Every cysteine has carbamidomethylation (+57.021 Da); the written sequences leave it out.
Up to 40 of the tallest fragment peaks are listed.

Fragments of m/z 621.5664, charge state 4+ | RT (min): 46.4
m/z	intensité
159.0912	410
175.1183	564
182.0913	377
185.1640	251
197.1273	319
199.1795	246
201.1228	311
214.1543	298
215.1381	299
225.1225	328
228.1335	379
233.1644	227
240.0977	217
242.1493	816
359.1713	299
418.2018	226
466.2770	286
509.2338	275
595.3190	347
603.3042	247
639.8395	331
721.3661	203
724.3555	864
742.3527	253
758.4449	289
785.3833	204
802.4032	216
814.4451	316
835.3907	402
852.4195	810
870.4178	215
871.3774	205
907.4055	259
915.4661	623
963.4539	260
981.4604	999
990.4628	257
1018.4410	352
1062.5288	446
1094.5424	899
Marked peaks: 466.2770 y3 +YRK | 595.3190 y4 +E | 724.3555 y5 +E | 852.4195 y6 +Q | 981.4604 y7 +E | 1094.5424 y8 +L | 870.4178 y13²⁺ | 242.1493 b2 +LQ | 835.3907 y6-NH3 | 418.2018 y6-NH3²⁺ | 963.4539 y7-H2O | 225.1225 b2-NH3 | 214.1543 a2
First choice: LQQLFNHTM[+15.9949]FILEQEEYRK (confidence 90%)
Explained intensity: 45%
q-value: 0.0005
Precursor neutral mass: 2482.236 Da
Order not shown by the fragments: L1-Q2, Q3-N6, H7-I11, Y17-K19

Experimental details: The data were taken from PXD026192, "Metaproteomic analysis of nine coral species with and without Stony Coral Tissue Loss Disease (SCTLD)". Sample conditions: organism: Meandrina meandrites; material: coral nubbin (tissue with skeleton). Proteolysis: trypsin. The experiment used Orbitrap Fusion Lumos as its mass spectrometer.